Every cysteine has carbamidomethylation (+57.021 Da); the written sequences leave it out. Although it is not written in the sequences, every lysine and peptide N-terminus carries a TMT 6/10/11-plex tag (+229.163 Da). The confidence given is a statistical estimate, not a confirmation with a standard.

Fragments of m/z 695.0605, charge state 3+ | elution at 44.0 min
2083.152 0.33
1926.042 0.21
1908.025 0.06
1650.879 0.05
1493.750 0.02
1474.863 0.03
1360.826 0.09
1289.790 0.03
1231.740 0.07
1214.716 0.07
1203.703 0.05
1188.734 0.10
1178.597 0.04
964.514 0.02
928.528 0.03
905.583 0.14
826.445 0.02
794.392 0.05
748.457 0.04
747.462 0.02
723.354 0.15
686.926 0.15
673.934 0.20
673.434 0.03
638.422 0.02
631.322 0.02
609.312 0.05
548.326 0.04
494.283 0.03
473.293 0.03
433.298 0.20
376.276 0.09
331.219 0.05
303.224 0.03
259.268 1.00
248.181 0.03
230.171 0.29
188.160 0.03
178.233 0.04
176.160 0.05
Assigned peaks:
y1 +K 376.276
y2 +G 433.298
y3 +N[Deamidated] 548.326
y4 +K 905.583
y8 1289.790
y9 +A 1360.826
y10 +N 1474.863
b1 +T 331.219
b2 +Y 494.283
b3 +N[Deamidated] 609.312
b4 +N 723.354
b5 +A 794.392
b9 1178.597
b11 +KN[Deamidated] 1650.879
a1 303.224
whole tag 230.171
Sequence: TYN[Deamidated]NAIGVDKN[Deamidated]GK
Chance of being right: 98%
Mods: deamidation on N3 and deamidation on N11; Theoretical neutral mass: 2082.1566 Da; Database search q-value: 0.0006; Measured neutral mass: 2082.160 Da; Residues whose order the peaks leave open: I6-D9

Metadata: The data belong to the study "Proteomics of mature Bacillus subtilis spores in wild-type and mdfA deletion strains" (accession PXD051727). In terms of species, the sample is from Bacillus subtilis PY79. Experimental condition: strain: PY79; material: mature spores; extract: high pH reversed-phase peptide fraction; fraction: 3. enzyme=trypsin. Instrument used: Orbitrap Fusion.